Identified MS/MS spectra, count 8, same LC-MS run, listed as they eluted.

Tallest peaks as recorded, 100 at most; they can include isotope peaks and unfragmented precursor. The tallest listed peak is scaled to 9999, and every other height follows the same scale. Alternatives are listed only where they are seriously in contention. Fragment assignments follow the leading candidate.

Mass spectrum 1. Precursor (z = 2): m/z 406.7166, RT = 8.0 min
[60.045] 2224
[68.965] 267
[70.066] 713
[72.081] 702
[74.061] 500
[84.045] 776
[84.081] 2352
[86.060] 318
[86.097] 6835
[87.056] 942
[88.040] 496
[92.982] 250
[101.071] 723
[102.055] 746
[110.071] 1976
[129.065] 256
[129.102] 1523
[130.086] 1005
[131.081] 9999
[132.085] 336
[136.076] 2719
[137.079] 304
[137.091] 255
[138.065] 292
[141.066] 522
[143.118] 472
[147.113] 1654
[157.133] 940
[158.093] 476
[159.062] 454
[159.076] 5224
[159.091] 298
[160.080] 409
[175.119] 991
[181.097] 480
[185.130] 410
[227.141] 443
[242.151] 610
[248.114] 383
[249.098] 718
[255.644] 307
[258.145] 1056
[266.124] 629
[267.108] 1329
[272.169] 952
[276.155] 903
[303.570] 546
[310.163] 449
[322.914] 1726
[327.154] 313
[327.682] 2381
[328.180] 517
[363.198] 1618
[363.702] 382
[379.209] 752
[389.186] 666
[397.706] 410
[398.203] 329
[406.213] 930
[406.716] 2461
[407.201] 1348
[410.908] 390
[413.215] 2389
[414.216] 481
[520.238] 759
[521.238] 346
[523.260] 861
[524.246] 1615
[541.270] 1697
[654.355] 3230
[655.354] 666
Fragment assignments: 147.113 y1 +K, 276.155 y2 +E, 413.215 y3 +H, 541.270 y4 +Q, 654.355 y5 +L, 327.682 y5^2, 363.198 y6^2 +A, 159.076 b2 +SA, 129.102 y1-H2O, 130.086 y1-NH3, 258.145 y2-H2O, 523.260 y4-H2O, 524.246 y4-NH3, 141.066 b2-H2O, 60.045 a1, 131.081 a2, 398.203 p-NH3^2, 406.716 p^2, 157.133 int. AL-CO, 185.130 int. AL, 242.151 int. LQ, 249.098 int. HE-H2O, 266.124 int. QH, 267.108 int. HE, 379.209 int. LQH, 84.045 imm. E-H2O, 84.081 imm. K-NH3, 86.097 imm. L/I, 101.071 imm. Q, 102.055 imm. E, 110.071 imm. H, 132.085 a2 M+1, 160.080 b2 M+1, 328.180 y5^2 M+1, 363.702 y6^2 M+1, 414.216 y3 M+1, 655.354 y5 M+1
Hits:
1) SALQHEK [firm]
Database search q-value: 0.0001

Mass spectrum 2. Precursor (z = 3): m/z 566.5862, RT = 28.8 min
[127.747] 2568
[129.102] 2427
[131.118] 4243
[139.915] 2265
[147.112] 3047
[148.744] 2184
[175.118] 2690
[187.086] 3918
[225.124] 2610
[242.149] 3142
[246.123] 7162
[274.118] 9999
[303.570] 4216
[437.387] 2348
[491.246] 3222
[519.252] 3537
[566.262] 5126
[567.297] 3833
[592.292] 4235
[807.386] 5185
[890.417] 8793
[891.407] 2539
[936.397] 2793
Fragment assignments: 147.112 y1 +K, 491.246 y5, 246.123 y5^2, 592.292 y6 +T, 807.386 y8 +SQ, 274.118 b2 +SW, 129.102 y1-H2O
Hits:
1) SWVNQM[Oxidation]ESQTGEASK [good]
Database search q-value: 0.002

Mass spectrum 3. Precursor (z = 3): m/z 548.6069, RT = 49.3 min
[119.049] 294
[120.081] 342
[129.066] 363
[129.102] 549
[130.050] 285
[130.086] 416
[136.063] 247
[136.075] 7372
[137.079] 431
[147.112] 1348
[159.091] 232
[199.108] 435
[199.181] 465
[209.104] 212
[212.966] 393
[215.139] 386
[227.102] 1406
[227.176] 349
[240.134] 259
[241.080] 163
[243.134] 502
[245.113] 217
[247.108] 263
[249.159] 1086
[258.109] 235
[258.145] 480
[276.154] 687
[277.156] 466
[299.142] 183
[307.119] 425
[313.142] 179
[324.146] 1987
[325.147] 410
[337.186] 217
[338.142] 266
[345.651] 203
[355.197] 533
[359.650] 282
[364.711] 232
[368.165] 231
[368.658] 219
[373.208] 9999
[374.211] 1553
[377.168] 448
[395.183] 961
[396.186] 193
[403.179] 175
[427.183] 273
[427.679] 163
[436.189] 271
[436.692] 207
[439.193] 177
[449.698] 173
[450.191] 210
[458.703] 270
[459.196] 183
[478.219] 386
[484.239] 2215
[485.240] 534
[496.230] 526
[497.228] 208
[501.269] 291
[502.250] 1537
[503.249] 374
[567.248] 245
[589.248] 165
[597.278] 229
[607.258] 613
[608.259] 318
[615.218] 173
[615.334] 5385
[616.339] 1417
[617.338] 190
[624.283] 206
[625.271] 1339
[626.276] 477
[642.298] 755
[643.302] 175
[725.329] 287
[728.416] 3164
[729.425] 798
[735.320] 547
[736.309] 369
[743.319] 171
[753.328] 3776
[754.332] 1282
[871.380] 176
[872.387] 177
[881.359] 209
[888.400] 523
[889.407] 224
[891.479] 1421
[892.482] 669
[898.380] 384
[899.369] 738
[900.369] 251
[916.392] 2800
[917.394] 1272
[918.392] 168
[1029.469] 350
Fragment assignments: 147.112 y1 +K, 276.154 y2 +E, 373.208 y3 +P, 502.250 y4 +E, 615.334 y5 +I, 728.416 y6 +I, 364.711 y6^2, 891.479 y7 +Y, 324.146 b2 +WH, 395.183 b3 +A, 496.230 b4 +T, 625.271 b5 +E, 313.142 b5^2, 753.328 b6 +Q, 377.168 b6^2, 916.392 b7 +Y, 458.703 b7^2, 1029.469 b8 +I, 129.102 y1-H2O, 130.086 y1-NH3, 258.145 y2-H2O, 355.197 y3-H2O, 484.239 y4-H2O, 501.269 y8-H2O^2, 478.219 b4-H2O, 607.258 b5-H2O, 735.320 b6-H2O, 736.309 b6-NH3, 368.165 b6-H2O^2, 368.658 b6-NH3^2, 898.380 b7-H2O, 899.369 b7-NH3, 449.698 b7-H2O^2, 450.191 b7-NH3^2, 597.278 a5, 888.400 a7, 199.108 int. EP-CO, 199.181 int. II-CO, 209.104 int. HA, 215.139 int. IE-CO, 227.102 int. EP, 227.176 int. II, 243.134 int. IE, 249.159 int. YI-CO, 258.109 int. EQ, 277.156 int. YI, 439.193 int. HATE, 136.075 imm. Y, 159.091 imm. W, 137.079 imm. Y M+1, 325.147 b2 M+1, 374.211 y3 M+1, 396.186 b3 M+1, 485.240 y4-H2O M+1, 503.249 y4 M+1, 608.259 b5-H2O M+1, 616.339 y5 M+1, 617.338 y5 M+2, 626.276 b5 M+1, 729.425 y6 M+1, 754.332 b6 M+1, 889.407 a7 M+1, 892.482 y7 M+1, 900.369 b7-NH3 M+1, 917.394 b7 M+1, 918.392 b7 M+2
Hits:
1) WHATEQYIIEPEK [firm]
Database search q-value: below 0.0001

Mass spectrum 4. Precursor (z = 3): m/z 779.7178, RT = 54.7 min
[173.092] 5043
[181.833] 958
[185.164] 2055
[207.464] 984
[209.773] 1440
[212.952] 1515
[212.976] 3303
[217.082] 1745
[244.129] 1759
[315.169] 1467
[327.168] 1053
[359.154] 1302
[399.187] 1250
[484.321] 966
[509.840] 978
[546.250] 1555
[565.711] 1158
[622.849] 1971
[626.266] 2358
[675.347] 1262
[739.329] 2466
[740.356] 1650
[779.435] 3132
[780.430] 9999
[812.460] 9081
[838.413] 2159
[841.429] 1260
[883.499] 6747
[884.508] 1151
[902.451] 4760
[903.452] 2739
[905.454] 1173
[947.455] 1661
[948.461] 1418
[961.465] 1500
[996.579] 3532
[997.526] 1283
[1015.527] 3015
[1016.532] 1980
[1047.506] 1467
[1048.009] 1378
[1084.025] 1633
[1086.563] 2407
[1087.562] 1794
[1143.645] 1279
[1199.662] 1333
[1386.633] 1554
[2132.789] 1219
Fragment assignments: 626.266 y5, 838.413 y7 +VL, 961.465 y16^2, 1047.506 y18^2 +TA, 173.092 b2 +TA, 244.129 b3 +A, 1386.633 b13, 675.347 y6-CH4SO, 327.168 b4-H2O, 1048.009 y18^2 M+1
Hits:
1) TAATALQEEREDAIVLC[Propionamide]SM[Oxidation]AK [good]
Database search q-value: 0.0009
Another precursor seems to contribute: SEVTFLAPVTRPDK (2+, m/z 780.42): 217.082 b2, 812.460 y7, 883.499 y8, 996.579 y9, 1143.645 y10

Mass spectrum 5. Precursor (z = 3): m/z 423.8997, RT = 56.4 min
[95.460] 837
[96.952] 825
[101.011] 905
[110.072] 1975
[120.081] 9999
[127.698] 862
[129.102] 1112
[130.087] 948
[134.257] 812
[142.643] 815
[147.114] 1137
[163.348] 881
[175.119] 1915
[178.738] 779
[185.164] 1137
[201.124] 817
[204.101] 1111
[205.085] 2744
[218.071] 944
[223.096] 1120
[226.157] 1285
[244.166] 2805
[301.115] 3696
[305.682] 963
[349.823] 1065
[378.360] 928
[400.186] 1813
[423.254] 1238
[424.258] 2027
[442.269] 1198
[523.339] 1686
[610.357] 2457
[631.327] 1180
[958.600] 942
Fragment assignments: 147.114 y1 +K, 244.166 y2 +P, 442.269 y4 +PT, 610.357 y6 +PA, 305.682 y6^2, 301.115 b3 +DGQ, 400.186 b4 +V, 129.102 y1-H2O, 130.087 y1-NH3, 226.157 y2-H2O, 424.258 y4-H2O, 120.081 imm. F
Hits:
1) DGQVIFPAPTPK [firm]
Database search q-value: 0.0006

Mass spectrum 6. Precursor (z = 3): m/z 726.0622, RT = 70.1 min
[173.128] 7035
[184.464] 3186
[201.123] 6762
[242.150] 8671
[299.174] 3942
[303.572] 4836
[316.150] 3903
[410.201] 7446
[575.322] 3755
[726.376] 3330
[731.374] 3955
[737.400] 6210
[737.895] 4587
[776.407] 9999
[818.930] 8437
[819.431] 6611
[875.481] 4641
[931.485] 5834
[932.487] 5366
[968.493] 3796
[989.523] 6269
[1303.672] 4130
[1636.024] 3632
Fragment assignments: 776.407 y7, 875.481 y8 +V, 989.523 y9 +N, 1303.672 y13, 737.400 y15^2 +GI, 818.930 y16^2 +Y, 242.150 b3 +AGL, 410.201 b5-NH3, 173.128 int. VT-CO, 201.123 int. VT, 737.895 y15^2 M+1, 819.431 y16^2 M+1
Hits:
1) AGLANLYGIAGSVNVTGDEVKK [good]
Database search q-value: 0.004

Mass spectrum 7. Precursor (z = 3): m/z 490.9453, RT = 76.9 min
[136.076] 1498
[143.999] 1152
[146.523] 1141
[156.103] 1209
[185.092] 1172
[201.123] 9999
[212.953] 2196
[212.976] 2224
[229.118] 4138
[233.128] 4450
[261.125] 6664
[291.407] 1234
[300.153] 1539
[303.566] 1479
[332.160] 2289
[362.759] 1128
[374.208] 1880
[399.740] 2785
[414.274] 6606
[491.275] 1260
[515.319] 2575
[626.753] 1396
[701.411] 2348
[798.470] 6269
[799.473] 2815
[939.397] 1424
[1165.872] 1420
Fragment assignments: 414.274 y4, 515.319 y5 +T, 701.411 y7 +SV, 798.470 y8 +P, 399.740 y8^2, 229.118 b2 +DL, 300.153 b3 +A, 201.123 a2, 185.092 int. PS, 233.128 int. PY-CO, 261.125 int. PY, 332.160 int. APY, 374.208 int. PYL, 136.076 imm. Y, 799.473 y8 M+1
Hits:
1) DLAPYLPSVTPGLK [good]
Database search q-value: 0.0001

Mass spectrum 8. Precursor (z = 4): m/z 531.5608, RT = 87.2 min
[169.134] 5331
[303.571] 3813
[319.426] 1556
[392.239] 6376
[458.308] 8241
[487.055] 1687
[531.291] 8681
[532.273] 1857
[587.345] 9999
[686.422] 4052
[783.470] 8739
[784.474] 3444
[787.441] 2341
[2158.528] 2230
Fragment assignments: 458.308 y4, 587.345 y5 +E, 686.422 y6 +V, 783.470 y7 +P, 392.239 y7^2, 787.441 b7, 784.474 y7 M+1
Hits:
1) GIFEALRPLETLPVEGLIR [good]
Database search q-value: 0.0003

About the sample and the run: The sample originates from Bos taurus. Sample details: strain: German Holstein; material: kidney cortex and medulla; medium: total mixed ration, 15% crude protein. Digestion: trypsin. Instrument for these spectra: Q Exactive HF.